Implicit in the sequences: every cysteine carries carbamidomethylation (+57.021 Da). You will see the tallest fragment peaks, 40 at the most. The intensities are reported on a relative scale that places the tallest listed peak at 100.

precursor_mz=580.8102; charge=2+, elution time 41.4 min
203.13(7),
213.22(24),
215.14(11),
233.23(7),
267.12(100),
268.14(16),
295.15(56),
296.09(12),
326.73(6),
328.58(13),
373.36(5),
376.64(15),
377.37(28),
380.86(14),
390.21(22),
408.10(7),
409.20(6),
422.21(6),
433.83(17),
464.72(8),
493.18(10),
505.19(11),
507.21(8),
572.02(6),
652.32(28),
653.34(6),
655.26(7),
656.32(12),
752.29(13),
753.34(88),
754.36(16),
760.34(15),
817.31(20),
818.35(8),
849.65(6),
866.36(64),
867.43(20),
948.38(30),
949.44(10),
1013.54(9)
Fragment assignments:
mz,ion
505.19,y4+
652.32,y5+ +F
326.73,y5++
753.34,y6+ +T
377.37,y6++
866.36,y7+ +L
433.83,y7++
1013.54,y8+ +F
507.21,y8++
295.15,b2+ +FF
408.10,b3+ +L
656.32,b5+ +TF
267.12,a2+
390.21,y3+ or b3-H2O+
572.02,prec-H2O++
653.34,y5+ 13C
754.36,y6+ 13C
867.43,y7+ 13C
Proposed sequence: FFLTFDSKR, 0.99
Mods: none
Calculated mass: 1159.6026 Da
Precursor error: +2.8 ppm
Share of listed intensity explained: 66%
Backbone bonds with an ion: 5 of 8
From protein: Cytochrome c oxidase subunit 2 (ctaC, P24011)
Position in protein: 197-205
Protein's organism: Bacillus subtilis
Observed mass: 1159.606 Da

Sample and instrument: Source organism: Bacillus subtilis subsp. subtilis NCIB 3610 = ATCC 6051 = DSM 10. Sample conditions: strain: NCIB 3610; material: pellicle biofilm cells; time: 28 h. Protein digestion was performed with trypsin. Fragmentation used: HCD. Low-resolution MS/MS; allow 0.5 m/z on fragment masses.